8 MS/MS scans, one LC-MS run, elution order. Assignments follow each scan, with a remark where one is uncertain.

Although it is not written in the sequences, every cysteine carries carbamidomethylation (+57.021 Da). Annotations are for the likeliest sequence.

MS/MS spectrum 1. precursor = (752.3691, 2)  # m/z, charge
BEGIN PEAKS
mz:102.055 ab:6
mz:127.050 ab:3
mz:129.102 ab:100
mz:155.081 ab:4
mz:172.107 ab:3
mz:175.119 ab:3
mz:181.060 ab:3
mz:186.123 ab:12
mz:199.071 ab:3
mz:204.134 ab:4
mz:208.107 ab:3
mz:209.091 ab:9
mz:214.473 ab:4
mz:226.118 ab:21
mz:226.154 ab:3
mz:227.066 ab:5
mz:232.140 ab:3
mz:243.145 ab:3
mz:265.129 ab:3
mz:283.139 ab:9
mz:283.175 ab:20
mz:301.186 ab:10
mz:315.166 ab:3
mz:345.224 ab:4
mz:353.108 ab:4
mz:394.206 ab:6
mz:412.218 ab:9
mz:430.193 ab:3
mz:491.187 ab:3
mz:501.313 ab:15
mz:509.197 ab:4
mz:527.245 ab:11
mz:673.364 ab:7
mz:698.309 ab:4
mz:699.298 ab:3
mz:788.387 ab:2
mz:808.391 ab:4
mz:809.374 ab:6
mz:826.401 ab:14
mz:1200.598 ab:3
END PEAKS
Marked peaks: none
Plausible peptides: none found

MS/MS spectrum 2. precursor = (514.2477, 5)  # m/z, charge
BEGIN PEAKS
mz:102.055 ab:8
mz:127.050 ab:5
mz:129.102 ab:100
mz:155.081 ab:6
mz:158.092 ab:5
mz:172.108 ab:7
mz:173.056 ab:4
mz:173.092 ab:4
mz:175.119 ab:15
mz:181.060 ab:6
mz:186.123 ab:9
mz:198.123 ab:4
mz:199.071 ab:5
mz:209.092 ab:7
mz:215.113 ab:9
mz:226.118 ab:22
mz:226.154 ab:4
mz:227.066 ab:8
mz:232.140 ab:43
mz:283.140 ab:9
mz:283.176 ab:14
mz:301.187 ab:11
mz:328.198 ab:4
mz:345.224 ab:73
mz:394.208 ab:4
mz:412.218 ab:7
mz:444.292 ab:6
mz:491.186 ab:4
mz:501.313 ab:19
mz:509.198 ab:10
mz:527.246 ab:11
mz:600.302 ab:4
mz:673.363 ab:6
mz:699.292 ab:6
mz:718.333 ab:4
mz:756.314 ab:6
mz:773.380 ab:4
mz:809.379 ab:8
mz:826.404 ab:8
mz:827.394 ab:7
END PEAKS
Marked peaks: none
Plausible peptides: unidentified

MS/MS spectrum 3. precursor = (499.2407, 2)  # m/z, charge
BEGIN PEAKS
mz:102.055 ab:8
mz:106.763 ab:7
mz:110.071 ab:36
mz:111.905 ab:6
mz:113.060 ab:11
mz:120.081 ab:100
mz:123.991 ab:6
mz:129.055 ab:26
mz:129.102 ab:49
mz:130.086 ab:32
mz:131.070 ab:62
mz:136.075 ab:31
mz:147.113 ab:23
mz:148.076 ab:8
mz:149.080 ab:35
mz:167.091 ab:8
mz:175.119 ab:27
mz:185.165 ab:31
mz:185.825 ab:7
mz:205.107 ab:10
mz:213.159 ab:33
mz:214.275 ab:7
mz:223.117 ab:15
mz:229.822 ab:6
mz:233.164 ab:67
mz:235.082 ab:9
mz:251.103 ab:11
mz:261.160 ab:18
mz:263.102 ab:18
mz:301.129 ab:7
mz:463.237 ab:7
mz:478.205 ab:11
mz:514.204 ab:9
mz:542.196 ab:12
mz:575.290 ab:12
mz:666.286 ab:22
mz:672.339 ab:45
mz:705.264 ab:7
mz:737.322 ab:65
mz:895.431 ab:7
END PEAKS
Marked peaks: y1 +R = 175.119; y4 +GMD = 478.205; y6 +ST = 666.286; y7 +A = 737.322; b2 +FI = 261.160; a2 = 233.164; immonium F = 120.081
Plausible peptides:
* FIASTGMDR, moderate

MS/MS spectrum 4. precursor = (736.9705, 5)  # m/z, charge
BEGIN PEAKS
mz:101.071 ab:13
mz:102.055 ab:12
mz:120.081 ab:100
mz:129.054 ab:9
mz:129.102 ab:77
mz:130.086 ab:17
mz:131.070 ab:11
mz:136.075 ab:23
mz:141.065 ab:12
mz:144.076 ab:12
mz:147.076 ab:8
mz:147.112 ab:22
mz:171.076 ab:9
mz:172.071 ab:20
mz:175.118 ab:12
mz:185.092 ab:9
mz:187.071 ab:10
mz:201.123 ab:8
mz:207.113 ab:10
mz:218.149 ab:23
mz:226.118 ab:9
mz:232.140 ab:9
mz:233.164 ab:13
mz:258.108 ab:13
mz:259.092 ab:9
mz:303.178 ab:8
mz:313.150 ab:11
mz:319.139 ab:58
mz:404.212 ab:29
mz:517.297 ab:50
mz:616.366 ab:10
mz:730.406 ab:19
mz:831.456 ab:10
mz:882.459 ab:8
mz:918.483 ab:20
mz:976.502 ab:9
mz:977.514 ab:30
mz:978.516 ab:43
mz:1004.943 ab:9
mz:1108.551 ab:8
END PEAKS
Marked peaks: none
Plausible peptides: none found

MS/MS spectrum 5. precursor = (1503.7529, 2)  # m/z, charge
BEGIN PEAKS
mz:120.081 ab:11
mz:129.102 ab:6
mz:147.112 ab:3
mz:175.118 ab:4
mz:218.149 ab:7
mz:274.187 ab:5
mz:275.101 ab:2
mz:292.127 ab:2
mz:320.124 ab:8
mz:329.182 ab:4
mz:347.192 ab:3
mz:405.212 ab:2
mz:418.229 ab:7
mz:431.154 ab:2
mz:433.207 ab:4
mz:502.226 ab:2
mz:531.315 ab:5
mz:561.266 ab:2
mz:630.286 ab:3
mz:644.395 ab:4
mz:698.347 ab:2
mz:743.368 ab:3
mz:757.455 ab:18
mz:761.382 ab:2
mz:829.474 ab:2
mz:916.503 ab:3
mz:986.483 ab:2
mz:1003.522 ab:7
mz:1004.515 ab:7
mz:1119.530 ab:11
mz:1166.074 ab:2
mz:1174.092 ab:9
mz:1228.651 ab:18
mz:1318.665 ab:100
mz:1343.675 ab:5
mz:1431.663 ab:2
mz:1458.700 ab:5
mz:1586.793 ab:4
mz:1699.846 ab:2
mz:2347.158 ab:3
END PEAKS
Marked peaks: none
Plausible peptides: unknown

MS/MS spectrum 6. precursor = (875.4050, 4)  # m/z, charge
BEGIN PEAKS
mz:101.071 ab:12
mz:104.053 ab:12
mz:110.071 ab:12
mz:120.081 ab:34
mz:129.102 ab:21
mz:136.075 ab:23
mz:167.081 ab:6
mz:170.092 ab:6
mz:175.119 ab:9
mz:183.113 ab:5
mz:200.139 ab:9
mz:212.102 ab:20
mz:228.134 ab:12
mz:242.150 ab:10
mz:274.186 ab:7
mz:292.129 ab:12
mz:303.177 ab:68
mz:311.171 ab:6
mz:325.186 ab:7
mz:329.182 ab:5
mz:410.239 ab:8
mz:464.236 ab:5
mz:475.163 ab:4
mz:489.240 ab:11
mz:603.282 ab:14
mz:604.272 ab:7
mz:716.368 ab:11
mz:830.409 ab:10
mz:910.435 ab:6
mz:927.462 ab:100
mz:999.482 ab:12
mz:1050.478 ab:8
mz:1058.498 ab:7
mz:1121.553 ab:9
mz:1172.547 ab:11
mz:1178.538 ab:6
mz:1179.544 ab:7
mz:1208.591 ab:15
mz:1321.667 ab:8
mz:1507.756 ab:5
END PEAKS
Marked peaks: none
Plausible peptides: unknown

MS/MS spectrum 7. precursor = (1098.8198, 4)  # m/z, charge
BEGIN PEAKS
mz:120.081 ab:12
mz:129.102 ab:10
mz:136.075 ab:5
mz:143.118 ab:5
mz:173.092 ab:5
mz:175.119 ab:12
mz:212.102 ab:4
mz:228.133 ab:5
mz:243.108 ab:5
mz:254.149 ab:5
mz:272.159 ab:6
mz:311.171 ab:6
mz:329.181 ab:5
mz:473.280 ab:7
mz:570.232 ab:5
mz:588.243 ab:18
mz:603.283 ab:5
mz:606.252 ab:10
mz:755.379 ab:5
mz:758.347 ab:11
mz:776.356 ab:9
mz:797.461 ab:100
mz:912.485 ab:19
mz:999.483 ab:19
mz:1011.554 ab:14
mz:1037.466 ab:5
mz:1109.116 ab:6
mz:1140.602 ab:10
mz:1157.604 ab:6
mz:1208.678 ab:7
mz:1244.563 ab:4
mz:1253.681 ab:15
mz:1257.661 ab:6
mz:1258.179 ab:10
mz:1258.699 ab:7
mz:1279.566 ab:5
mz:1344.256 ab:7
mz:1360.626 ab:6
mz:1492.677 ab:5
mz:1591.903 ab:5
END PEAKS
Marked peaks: none
Plausible peptides: not identified

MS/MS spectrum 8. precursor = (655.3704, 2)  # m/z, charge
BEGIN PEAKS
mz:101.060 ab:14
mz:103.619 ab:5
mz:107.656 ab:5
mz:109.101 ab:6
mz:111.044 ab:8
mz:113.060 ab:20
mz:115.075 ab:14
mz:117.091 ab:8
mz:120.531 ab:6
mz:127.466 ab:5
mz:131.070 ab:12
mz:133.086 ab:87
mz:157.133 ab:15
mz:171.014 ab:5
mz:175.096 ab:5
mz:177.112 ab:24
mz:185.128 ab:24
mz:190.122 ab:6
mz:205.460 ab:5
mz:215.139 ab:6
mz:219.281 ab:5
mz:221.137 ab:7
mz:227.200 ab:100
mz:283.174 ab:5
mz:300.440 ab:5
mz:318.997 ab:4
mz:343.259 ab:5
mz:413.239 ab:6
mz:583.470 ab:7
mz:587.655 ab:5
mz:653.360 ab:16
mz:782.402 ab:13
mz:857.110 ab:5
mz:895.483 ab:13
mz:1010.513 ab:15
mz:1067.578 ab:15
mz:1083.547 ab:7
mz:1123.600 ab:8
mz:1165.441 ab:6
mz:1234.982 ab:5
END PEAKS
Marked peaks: none
Plausible peptides: unknown

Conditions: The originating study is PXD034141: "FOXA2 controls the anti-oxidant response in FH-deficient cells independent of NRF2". Sample: Mus musculus. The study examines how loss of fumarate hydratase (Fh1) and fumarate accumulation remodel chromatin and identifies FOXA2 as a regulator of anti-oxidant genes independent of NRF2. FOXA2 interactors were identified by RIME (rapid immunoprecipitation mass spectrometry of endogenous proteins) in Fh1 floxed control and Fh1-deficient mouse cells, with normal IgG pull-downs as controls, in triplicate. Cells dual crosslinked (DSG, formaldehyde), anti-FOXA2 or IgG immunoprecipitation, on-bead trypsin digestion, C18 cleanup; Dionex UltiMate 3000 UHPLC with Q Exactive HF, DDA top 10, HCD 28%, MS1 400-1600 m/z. The sample: strain: Fh1-/- clone 1 cell line; material: cells; genotype: Fh1 knockout; time: 48 hours culture; extract: RIME immunoprecipitation, on-bead tryptic digest. Cleavage enzyme: trypsin. Spectra were acquired by HCD fragmentation; the instrument was Q Exactive HF.